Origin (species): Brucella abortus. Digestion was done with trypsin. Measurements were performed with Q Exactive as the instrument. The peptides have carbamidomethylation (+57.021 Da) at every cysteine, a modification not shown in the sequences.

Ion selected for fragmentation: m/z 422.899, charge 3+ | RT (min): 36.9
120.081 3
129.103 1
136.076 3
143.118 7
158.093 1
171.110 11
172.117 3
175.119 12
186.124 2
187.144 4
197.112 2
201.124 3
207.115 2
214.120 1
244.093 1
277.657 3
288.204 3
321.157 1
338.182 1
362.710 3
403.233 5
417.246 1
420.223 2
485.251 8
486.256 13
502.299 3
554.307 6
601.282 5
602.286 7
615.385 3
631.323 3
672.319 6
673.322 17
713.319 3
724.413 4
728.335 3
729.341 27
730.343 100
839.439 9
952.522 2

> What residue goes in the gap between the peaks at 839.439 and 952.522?
The observed gap, 113.083, agrees with the residue mass of leucine or isoleucine (L/I), 113.084.

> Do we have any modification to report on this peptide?
The answer is no.

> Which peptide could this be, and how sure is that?
1. VNTLDGIHEIR (confidence 0.99)

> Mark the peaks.
158.093: y1-NH3+
175.119: y1+
186.124: a2+
214.120: b2+
277.657: y4++
288.204: y2+
362.710: y6++
417.246: y3+
420.223: y7++
554.307: y4+
724.413: y6+
839.439: y7+
952.522: y8+

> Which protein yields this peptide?
N-formylglutamate amidohydrolase (BruAb1_1735, Q57BD1), residues 282 to 292.

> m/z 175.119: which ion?
m/z 175.119 is y1+: the last residue (R), charge 1+.

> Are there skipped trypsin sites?
Count: 0.

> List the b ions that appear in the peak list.
b2.